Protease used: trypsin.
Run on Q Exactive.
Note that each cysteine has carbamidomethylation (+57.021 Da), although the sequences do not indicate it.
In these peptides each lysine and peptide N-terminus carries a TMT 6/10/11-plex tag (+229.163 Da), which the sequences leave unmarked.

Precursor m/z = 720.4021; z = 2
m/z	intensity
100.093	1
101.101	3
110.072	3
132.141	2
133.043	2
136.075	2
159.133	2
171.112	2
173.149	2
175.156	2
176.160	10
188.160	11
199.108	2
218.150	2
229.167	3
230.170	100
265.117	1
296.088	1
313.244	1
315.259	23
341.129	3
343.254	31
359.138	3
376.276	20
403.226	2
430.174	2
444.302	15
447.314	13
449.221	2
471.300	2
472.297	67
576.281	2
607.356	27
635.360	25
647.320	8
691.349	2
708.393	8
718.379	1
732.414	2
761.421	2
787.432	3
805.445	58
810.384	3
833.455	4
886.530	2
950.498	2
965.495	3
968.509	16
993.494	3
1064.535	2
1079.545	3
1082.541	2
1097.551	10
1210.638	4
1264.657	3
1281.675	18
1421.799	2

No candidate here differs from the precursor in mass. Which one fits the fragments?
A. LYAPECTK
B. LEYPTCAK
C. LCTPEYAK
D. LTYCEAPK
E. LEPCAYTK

Candidate B: LEYPTCAK. Count of matched b and y ions: 4 for A, 14 for B, 6 for C, 7 for D and 6 for E.

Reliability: 99%
Matched peaks: 133.043 = imm C(cam); 136.075 = imm Y; 171.112 = int. PT-CO; 199.108 = int. PT; 230.170 = whole tag; 315.259 = a1; 341.129 = int. PTC-H2O; 343.254 = b1; 359.138 = int. PTC; 376.276 = y1; 403.226 = y5(2+); 430.174 = int. PTCA; 444.302 = a2; 447.314 = y2; 472.297 = b2; 635.360 = b3; 708.393 = y4; 732.414 = b4; 787.432 = y5-H2O; 805.445 = y5; 833.455 = b5; 950.498 = y6-H2O; 965.495 = a6; 968.509 = y6; 993.494 = b6; 1064.535 = b7; 1079.545 = y7-H2O; 1097.551 = y7